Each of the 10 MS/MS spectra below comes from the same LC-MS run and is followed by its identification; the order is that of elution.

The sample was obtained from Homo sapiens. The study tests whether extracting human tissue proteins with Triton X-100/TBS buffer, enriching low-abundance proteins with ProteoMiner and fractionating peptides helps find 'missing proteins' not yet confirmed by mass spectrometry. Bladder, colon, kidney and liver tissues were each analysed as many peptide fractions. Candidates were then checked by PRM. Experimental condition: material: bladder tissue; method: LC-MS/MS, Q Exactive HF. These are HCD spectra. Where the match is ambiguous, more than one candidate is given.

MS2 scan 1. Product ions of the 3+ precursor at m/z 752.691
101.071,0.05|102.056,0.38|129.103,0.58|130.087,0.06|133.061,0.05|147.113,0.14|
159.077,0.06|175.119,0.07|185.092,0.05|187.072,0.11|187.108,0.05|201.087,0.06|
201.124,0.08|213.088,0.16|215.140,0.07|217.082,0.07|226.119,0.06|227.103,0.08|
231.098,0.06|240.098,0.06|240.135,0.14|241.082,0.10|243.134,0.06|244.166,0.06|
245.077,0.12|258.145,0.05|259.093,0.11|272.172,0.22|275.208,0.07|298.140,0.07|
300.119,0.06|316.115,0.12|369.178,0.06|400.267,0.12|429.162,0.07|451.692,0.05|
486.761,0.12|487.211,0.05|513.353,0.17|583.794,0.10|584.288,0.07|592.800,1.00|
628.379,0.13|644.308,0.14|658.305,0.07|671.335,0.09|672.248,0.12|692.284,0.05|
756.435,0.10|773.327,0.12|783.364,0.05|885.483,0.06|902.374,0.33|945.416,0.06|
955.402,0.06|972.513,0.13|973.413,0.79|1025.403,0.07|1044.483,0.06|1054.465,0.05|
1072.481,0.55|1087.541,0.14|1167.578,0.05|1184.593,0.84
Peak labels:
mz,ion
175.119,y1 +R
272.172,y2 +P
400.267,y3 +K
513.353,y4 +I
628.379,y5 +D
756.435,y6 +Q
885.483,y7 +E
972.513,y8 +S
486.761,y8^2
1087.541,y9 +D
1184.593,y10 +P
592.800,y10^2
658.305,b6
773.327,b7 +D
902.374,b8 +E
451.692,b8^2
973.413,b9 +A
487.211,b9^2
1072.481,b10 +V
583.794,y10-H2O^2
584.288,y10-NH3^2
955.402,b9-H2O
1054.465,b10-H2O
945.416,a9
1044.483,a10
185.092,internal PD-CO
201.087,internal EA
213.088,internal PD
217.082,internal SE
231.098,internal EE-CO
241.082,internal EE-H2O
245.077,internal ED
259.093,internal EE
300.119,internal PDS
316.115,internal DEA
429.162,internal PDSE
672.248,internal PDSEQD
101.071,Imm-Q
102.056,Imm-E
Peptide candidates:
* KGDVEEDEAVPDSEQDIKPR, near certain
Mods: none

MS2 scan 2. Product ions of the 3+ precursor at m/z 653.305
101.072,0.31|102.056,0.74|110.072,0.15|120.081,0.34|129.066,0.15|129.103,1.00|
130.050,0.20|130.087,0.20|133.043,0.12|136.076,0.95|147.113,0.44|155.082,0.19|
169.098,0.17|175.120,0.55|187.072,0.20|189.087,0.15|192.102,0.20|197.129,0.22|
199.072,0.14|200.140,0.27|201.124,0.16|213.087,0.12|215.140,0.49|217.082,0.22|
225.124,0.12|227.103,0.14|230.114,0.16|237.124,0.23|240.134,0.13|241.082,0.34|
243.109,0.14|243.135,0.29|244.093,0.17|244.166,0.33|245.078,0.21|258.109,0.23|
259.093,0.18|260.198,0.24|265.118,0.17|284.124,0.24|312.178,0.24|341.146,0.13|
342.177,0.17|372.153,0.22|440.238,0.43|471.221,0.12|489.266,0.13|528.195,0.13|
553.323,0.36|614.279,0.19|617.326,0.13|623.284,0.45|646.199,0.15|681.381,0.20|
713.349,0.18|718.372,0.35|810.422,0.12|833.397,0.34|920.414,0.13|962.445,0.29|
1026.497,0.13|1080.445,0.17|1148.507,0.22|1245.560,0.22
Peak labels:
mz,ion
147.113,y1 +K
260.198,y2 +L
489.266,y4 +ND
617.326,y5 +Q
718.372,y6 +T
833.397,y7 +D
962.445,y8 +E
1148.507,y10 +GE
1245.560,y11 +P
623.284,y11^2
243.135,b2 +EI
713.349,b7
129.103,y1-H2O
130.087,y1-NH3
614.279,y11-H2O^2
225.124,b2-H2O
102.056,a1
215.140,a2
243.109,internal GGQ
284.124,internal EPG
342.177,internal VGGQ
372.153,internal GGQE
471.221,internal QNDL
528.195,internal PGEED
101.072,Imm-Q
Peptide candidates:
* EIVGGQEPGEEDTQNDLK, near certain
Mods: none

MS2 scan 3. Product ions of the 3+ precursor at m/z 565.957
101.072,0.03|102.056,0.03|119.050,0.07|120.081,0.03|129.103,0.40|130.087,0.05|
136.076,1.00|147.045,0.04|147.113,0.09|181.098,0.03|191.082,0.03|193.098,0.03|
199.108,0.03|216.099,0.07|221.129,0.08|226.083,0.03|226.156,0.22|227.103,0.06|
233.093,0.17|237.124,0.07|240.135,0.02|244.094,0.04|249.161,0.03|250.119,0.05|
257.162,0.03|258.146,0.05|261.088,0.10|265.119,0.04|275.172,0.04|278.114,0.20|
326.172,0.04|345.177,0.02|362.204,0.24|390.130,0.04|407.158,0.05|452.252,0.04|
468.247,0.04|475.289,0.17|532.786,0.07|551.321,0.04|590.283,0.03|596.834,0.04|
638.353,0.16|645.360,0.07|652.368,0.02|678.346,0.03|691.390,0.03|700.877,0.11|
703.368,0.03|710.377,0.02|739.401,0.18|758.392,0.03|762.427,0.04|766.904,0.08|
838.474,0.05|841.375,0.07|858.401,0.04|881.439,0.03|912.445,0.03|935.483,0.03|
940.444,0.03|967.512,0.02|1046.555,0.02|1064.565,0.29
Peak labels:
mz,ion
147.113,y1 +K
275.172,y2 +Q
362.204,y3 +S
475.289,y4 +I
638.353,y5 +Y
739.401,y6 +T
838.474,y7 +V
967.512,y8 +E
1064.565,y9 +P
532.786,y9^2
596.834,y10^2 +K
645.360,y11^2 +P
766.904,y13^2 +NE
278.114,b2 +YN
407.158,b3 +E
858.401,b7
129.103,y1-H2O
130.087,y1-NH3
257.162,y2-H2O
258.146,y2-NH3
345.177,y3-NH3
1046.555,y9-H2O
700.877,y12-H2O^2
758.392,y13-NH3^2
261.088,b2-NH3
390.130,b3-NH3
841.375,b7-NH3
940.444,b8-NH3
250.119,a2
199.108,internal EP-CO
216.099,internal SQ
226.083,internal NE-H2O
226.156,internal PK
227.103,internal EP
237.124,internal TY-CO
244.094,internal NE
265.119,internal TY
326.172,internal PEV
452.252,internal EPKP
551.321,internal PKPEV
590.283,internal PEVTY
652.368,internal PKPEVT
703.368,internal PEVTYI
101.072,Imm-Q
102.056,Imm-E
136.076,Imm-Y
Peptide candidates:
* YNEPKPEVTYISQK, near certain
Mods: none

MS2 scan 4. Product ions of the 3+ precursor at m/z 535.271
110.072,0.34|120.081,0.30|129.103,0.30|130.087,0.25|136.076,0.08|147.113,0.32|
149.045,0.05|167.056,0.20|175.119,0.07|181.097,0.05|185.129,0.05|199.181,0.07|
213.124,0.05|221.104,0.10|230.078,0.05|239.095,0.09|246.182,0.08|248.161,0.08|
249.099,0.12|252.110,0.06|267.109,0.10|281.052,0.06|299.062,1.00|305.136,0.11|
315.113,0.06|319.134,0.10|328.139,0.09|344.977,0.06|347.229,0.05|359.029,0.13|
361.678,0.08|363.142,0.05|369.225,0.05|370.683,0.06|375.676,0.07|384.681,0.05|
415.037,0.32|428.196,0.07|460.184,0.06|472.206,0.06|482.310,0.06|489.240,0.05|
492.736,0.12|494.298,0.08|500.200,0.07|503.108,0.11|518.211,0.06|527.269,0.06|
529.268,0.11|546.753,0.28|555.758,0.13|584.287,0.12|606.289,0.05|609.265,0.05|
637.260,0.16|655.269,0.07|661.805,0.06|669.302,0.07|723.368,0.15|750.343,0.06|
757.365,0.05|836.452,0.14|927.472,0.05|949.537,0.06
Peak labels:
mz,ion
147.113,y1 +K
246.182,y2 +V
347.229,y3 +T
494.298,y4 +F
723.368,y6 +ND
836.452,y7 +I
949.537,y8 +L
267.109,b2 +EH
518.211,b4 +NH
655.269,b5 +H
328.139,b5^2
384.681,b6^2 +L
555.758,b9^2 +IND
129.103,y1-H2O
130.087,y1-NH3
249.099,b2-H2O
363.142,b3-H2O
500.200,b4-H2O
637.260,b5-H2O
319.134,b5-H2O^2
750.343,b6-H2O
375.676,b6-H2O^2
489.240,b8-H2O^2
546.753,b9-H2O^2
529.268,p-H2O^3
230.078,internal ND
252.110,internal HN
110.072,Imm-H
120.081,Imm-F
Peptide candidates:
* EHNHHLINDFTVK, near certain
Mods: none

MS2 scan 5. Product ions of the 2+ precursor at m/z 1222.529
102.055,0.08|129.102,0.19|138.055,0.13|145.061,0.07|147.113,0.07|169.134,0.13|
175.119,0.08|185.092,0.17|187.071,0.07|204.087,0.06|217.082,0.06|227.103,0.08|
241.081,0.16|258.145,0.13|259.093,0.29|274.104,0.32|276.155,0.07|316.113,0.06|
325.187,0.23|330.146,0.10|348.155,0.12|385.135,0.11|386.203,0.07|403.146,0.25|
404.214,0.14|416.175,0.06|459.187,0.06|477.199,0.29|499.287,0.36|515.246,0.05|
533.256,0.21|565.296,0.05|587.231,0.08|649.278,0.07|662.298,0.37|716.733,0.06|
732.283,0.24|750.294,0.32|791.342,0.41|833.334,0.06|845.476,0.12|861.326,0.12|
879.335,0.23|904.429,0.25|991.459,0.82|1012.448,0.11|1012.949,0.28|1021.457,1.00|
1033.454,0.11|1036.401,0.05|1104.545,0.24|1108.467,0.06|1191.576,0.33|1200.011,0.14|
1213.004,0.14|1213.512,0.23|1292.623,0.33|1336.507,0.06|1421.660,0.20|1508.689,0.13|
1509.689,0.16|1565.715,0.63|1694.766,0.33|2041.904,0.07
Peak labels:
mz,ion
147.113,y1 +K
276.155,y2 +E
404.214,y3 +Q
533.256,y4 +E
662.298,y5 +E
791.342,y6 +E
904.429,y7 +L
991.459,y8 +S
1104.545,y9 +L
1191.576,y10 +S
1292.623,y11 +T
1421.660,y12 +E
1508.689,y13 +S
1565.715,y14 +G
1694.766,y15 +E
2041.904,y18 +PSY
1021.457,y18^2
145.061,b2 +SG
274.104,b3 +E
403.146,b4 +E
587.231,b6 +PS
750.294,b7 +Y
879.335,b8 +E
129.102,y1-H2O
258.145,y2-H2O
386.203,y3-H2O
515.246,y4-H2O
1012.448,y18-H2O^2
1012.949,y18-NH3^2
385.135,b4-H2O
732.283,b7-H2O
861.326,b8-H2O
1213.512,p-H2O^2
185.092,internal PS
187.071,internal GE
217.082,internal SE
227.103,internal EP
241.081,internal EE-H2O
259.093,internal EE
316.113,internal GEE
330.146,internal PSY-H2O
348.155,internal PSY
477.199,internal EPSY
102.055,Imm-E
1509.689,y13 isotope
Peptide candidates:
* SGEEPSYEGSETSLSLEEEQEK, near certain
Mods: none

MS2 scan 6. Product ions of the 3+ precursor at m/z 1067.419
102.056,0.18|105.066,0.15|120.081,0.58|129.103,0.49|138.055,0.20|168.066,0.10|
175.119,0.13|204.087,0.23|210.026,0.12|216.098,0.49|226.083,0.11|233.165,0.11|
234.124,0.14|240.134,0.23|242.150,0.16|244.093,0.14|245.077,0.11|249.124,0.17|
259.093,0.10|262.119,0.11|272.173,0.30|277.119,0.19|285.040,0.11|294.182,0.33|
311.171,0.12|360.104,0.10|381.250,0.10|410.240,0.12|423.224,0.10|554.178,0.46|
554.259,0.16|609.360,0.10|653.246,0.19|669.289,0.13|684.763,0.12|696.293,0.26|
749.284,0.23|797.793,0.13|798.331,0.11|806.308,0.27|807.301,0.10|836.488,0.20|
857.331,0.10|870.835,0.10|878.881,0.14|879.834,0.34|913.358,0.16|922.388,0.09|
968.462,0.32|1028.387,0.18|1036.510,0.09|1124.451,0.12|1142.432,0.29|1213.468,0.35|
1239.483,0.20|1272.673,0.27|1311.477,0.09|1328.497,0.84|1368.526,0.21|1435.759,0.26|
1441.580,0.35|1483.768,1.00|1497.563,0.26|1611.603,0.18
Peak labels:
mz,ion
294.182,y2 +KF
423.224,y3 +E
554.259,y4 +M
669.289,y5 +D
798.331,y6 +E
913.358,y7 +D
1028.387,y8 +D
1142.432,y9 +N
1213.468,y10 +A
1328.497,y11 +D
1441.580,y12 +I
216.098,b2 +SQ
696.293,b6
922.388,b8 +PE
1124.451,b10 +SD
1239.483,b11 +D
1368.526,b12 +E
684.763,b12^2
1497.563,b13 +E
749.284,b13^2
1611.603,b14 +N
806.308,b14^2
879.834,b15^2 +F
1311.477,y11-NH3
311.171,b3-H2O
797.793,b14-NH3^2
870.835,b15-H2O^2
226.083,internal EN-H2O
234.124,internal NF-CO
242.150,internal QL
244.093,internal EN
245.077,internal DE
259.093,internal EE
262.119,internal NF
360.104,internal DDE
102.056,Imm-E
120.081,Imm-F
Peptide candidates:
* SQLDDHPESDDEENFIDANDDEDMEKF with an M+1 precursor, very likely
Mods: none

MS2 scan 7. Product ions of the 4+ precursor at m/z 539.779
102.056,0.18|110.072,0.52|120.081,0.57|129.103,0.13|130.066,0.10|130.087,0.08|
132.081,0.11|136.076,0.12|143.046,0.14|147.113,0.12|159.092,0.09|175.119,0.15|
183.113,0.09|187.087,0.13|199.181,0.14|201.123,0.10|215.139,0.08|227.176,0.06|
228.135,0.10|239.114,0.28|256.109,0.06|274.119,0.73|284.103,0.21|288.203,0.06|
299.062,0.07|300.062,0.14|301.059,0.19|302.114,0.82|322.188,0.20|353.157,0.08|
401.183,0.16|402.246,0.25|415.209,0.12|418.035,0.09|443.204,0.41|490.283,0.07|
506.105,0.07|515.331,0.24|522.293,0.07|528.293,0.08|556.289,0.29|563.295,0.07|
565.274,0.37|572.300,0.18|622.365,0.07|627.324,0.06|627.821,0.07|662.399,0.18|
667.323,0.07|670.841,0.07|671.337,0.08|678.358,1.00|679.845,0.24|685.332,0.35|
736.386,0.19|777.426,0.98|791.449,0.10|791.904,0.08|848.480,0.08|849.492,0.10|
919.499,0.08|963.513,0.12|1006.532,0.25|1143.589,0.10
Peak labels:
mz,ion
288.203,y2 +RL
402.246,y3 +N
515.331,y4 +I
662.399,y5 +F
791.449,y6 +E
919.499,y7 +Q
1006.532,y8 +S
1143.589,y9 +H
572.300,y9^2
679.845,y11^2 +SQ
736.386,y12^2 +I
239.114,b2 +HT
443.204,b4 +GF
556.289,b5 +L
685.332,b6 +E
563.295,y9-H2O^2
627.324,y10-H2O^2
627.821,y10-NH3^2
670.841,y11-H2O^2
671.337,y11-NH3^2
791.904,y13-H2O^2
667.323,b6-H2O
415.209,a4
528.293,a5
353.157,internal SQH
102.056,Imm-E
110.072,Imm-H
120.081,Imm-F
Peptide candidates:
* HTGFLEISQHSQEFINRL, near certain
Mods: none
Further peaks fit a co-eluting peptide: DWVLNEFR, 2+, precursor 539.77. Ions: y1 175.119, b2 302.114, y2 322.188, b3 401.183, y4 565.274, y5 678.358, y6 777.426

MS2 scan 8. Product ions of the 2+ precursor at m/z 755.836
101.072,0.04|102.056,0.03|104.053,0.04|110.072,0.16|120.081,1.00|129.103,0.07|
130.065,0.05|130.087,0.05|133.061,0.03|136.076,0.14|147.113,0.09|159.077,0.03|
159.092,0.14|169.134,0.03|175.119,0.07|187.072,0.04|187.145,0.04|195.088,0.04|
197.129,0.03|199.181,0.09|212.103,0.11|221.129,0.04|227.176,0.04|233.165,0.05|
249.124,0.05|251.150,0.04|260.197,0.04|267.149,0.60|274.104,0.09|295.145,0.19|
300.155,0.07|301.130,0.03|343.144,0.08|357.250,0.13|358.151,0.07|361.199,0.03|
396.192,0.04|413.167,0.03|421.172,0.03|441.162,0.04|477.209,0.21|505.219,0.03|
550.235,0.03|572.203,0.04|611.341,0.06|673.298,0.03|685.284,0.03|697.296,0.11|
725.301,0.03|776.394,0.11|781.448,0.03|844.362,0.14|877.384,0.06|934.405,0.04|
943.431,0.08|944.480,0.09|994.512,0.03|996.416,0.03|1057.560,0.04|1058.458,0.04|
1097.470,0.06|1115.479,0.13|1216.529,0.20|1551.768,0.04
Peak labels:
mz,ion
477.209,y4
697.296,y6 +GY
844.362,y7 +F
943.431,y8 +V
1058.458,y9 +D
1115.479,y10 +G
1216.529,y11 +T
295.145,b2 +FF
396.192,b3 +T
102.056,y1-H2O
1097.470,y10-H2O
673.298,y12-H2O^2
550.235,b5-H2O
267.149,a2
159.077,internal TG
195.088,internal HG
221.129,internal FT-CO
249.124,internal FT
274.104,internal TGD
301.130,internal YH
358.151,internal GYH
421.172,internal FTGD
505.219,internal FGYH
110.072,Imm-H
120.081,Imm-F
136.076,Imm-Y
Peptide candidates:
* FFTGDVFGYHGYT, near certain
Mods: none

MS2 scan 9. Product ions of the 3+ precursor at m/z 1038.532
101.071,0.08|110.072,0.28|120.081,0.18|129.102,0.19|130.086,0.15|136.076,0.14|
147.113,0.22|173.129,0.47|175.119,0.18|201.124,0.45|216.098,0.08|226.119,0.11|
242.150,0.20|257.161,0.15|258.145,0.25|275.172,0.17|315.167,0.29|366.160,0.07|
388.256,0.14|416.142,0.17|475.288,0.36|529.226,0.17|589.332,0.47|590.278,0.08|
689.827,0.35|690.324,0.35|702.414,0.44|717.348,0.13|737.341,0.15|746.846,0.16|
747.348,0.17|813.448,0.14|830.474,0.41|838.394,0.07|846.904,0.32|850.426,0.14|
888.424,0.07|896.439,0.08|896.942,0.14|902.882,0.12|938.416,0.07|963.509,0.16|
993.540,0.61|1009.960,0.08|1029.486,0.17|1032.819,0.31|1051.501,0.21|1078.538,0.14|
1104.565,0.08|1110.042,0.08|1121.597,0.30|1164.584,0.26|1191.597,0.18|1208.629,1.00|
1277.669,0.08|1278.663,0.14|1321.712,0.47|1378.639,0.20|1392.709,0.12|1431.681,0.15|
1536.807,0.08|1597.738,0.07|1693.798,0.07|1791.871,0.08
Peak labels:
mz,ion
147.113,y1 +K
275.172,y2 +Q
388.256,y3 +I
475.288,y4 +S
589.332,y5 +N
702.414,y6 +L
830.474,y7 +Q
993.540,y8 +Y
1121.597,y9 +Q
1208.629,y10 +S
1321.712,y11 +L
201.124,b2 +SL
315.167,b3 +N
938.416,b8
1051.501,b9 +I
1164.584,b10 +I
1277.669,b11 +L
846.904,b15^2
1791.871,b16 +V
896.439,b16^2
129.102,y1-H2O
130.086,y1-NH3
257.161,y2-H2O
258.145,y2-NH3
813.448,y7-NH3
1104.565,y9-NH3
1191.597,y10-NH3
838.394,b15-NH3^2
173.129,a2
216.098,internal SQ
226.119,internal PQ
242.150,internal QL
416.142,internal DNAD
737.341,internal PQC[Carbamidomethyl]THI
101.071,Imm-Q
110.072,Imm-H
136.076,Imm-Y
896.942,b16^2 isotope
1278.663,b11 isotope
Peptide candidates:
* SLNPQC[Carbamidomethyl]THIILDNADVLSQYQLNSIQK with an M+1 precursor, very likely
Mods: carbamidomethylation on C6

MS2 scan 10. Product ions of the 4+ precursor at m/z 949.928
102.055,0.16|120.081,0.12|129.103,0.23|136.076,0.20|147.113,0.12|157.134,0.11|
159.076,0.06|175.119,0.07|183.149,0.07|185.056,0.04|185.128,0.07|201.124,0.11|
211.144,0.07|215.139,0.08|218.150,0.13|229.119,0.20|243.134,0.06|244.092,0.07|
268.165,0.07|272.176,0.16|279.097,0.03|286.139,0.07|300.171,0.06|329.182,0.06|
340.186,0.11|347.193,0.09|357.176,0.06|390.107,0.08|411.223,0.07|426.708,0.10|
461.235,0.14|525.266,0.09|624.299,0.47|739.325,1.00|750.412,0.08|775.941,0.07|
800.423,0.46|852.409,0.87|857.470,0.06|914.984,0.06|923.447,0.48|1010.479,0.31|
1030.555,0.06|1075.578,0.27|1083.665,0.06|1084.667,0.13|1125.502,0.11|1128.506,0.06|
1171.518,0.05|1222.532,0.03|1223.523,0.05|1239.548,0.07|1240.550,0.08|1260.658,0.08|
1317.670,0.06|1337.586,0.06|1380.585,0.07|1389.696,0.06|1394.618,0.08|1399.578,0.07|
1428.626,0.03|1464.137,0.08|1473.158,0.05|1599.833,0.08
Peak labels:
mz,ion
147.113,y1 +K
218.150,y2 +A
347.193,y3 +E
461.235,y4 +N
624.299,y5 +Y
739.325,y6 +D
852.409,y7 +L
426.708,y7^2
923.447,y8 +A
1010.479,y9 +S
1125.502,y10 +D
1239.548,y11 +N
1399.578,y12 +C[Carbamidomethyl]
1473.158,b26^2
129.103,y1-H2O
201.124,y2-NH3
329.182,y3-H2O
1222.532,y11-NH3
157.134,internal LA-CO
159.076,internal SA
185.128,internal LA
215.139,internal TI
229.119,internal VE
243.134,internal EL
244.092,internal NE
279.097,internal YD
286.139,internal DGL
390.107,internal C[Carbamidomethyl]ND
102.055,Imm-E
136.076,Imm-Y
1240.550,y11 isotope
Peptide candidates:
* DKPVNC[Carbamidomethyl]HQYDGLVELATIC[Carbamidomethyl]ALC[Carbamidomethyl]NDSALDYNEAK, very likely
Mods: carbamidomethylation on C6, carbamidomethylation on C19 and carbamidomethylation on C22